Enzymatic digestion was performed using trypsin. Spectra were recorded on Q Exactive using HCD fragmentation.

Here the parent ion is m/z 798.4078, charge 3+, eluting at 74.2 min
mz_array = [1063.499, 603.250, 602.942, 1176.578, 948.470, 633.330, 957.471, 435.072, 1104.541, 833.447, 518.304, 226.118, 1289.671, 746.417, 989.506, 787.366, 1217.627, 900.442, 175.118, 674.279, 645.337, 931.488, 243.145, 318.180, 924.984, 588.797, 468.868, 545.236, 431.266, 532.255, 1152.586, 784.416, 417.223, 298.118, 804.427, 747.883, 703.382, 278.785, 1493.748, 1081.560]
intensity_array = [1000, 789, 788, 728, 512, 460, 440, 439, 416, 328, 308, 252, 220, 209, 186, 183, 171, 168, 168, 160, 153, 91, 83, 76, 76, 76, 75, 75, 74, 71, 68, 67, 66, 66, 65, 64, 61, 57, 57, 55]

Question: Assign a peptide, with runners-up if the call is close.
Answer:
#1 (ac)-MNKEELLGFLLDDSIDSQKR	99%

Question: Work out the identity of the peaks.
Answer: [(175.118, "y1"), (431.266, "y3"), (518.304, "y4"), (633.330, "y5"), (746.417, "y6"), (833.447, "y7"), (417.223, "y7++"), (948.470, "y8"), (1063.499, "y9"), (532.255, "y9++"), (1176.578, "y10"), (588.797, "y10++"), (1289.671, "y11"), (645.337, "y11++"), (1493.748, "y13"), (924.984, "y16++"), (989.506, "y17++"), (545.236, "b4"), (674.279, "b5"), (787.366, "b6"), (900.442, "b7"), (957.471, "b8"), (1104.541, "b9"), (1217.627, "b10"), (243.145, "NK internal"), (318.180, "LGF internal")]

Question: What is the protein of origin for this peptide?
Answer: Uncharacterized protein YKL023W (YKL023W, P36103), residues 1 to 20.